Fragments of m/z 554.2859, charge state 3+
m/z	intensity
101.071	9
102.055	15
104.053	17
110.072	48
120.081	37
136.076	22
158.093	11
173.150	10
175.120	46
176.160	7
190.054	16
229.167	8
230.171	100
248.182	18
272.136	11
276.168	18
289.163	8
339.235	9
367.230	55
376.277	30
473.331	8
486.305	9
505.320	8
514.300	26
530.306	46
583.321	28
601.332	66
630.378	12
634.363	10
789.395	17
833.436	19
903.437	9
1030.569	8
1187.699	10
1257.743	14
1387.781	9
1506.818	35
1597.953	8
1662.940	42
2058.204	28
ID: [+229.1629]-HFSMGNEVLQNR (near certain, 99%)
Chemical formula: C68[13C]4H114N21[15N]O21S
Theoretical neutral mass: 1659.8354 Da
Precursor mass error: +0.3 ppm
Taxon: Homo sapiens
Stretches of unproven order: M4-G5, E7-V8, L9-Q10
Marked peaks: imm Q 101.071, imm E 102.055, imm M 104.053, imm H 110.072, imm F 120.081, y(1)-17 158.093, y(1) 175.120, intact tag 230.171, y(2)-17 272.136, y(2) 289.163, a(1) 339.235, b(1) 367.230, a(2) 486.305, b(2) 514.300, y(4) 530.306, b(3)-18 583.321, b(3) 601.332, b(5) 789.395, b(6) 903.437

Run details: The sample material stems from Homo sapiens. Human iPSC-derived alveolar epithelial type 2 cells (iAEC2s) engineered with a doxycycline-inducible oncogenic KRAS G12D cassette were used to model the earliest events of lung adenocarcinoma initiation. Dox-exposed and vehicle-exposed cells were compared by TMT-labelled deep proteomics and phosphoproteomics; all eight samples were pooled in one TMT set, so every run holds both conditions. Recorded for this sample: strain: iPSC line with NKX2-1 GFP and SFTPC tdTomato reporters; material: iPSC-derived alveolar epithelial type 2 cells; genotype: doxycycline-inducible KRAS G12D in AAVS1; extract: whole proteome; tmt mix: doxycycline vs vehicle. Peptides were produced with trypsin as the protease. The mass spectrometer used for acquisition was Q Exactive HF-X. Fragment m/z values are singly charged equivalents where a charge could be assigned, and as recorded otherwise.